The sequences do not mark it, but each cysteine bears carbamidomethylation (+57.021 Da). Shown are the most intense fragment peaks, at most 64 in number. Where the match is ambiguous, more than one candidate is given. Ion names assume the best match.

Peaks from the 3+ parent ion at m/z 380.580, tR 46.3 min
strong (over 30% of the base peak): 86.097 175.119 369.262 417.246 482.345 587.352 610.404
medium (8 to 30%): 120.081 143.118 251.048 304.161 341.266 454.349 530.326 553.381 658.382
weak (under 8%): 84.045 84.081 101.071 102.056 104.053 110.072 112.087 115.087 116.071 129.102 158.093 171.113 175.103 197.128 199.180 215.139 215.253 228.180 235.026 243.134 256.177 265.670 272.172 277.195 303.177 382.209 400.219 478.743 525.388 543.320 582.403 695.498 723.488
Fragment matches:
y1 +R	175.119
y2 +E	304.161
y3 +L	417.246
y4 +L	530.326
y4 2+	265.670
y5 +G	587.352
y6 +A	658.382
b2 +RV	256.177
b3 +L	369.262
b4 +L	482.345
b5 +A	553.381
b5 2+	277.195
b6 +G	610.404
b7 +L	723.488
y1-NH3	158.093
y3-NH3	400.219
b2-NH3 2+	120.081
a2	228.180
a3	341.266
a4	454.349
a5	525.388
a7	695.498
int(GL-CO)	143.118
int(GL)	171.113
int(LE-CO)	215.139
int(LE)	243.134
immonium E-H2O	84.045
immonium L/I	86.097
immonium E	102.056
immonium R-NH3	112.087
Leading candidate: RVLLAGLLER
Reliability: 99%
Molecular formula: C51H94N16O13
Calculated monoisotopic mass: 1138.7186 Da
Backbone bonds with an ion: 8 of 9
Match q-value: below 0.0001
Source protein: AAA family Cell division control ATPase (Partial match) (FRAAL5516, Q0REG1)
Taxon: Frankia alni
Residues the ladder does not order: R1-V2

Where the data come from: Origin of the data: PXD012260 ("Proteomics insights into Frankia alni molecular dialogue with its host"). The material is from Frankia alni ACN14a. Recorded for this sample: strain: ACN14a. The peptides come from proteins digested with trypsin. Instrument for these spectra: Q Exactive.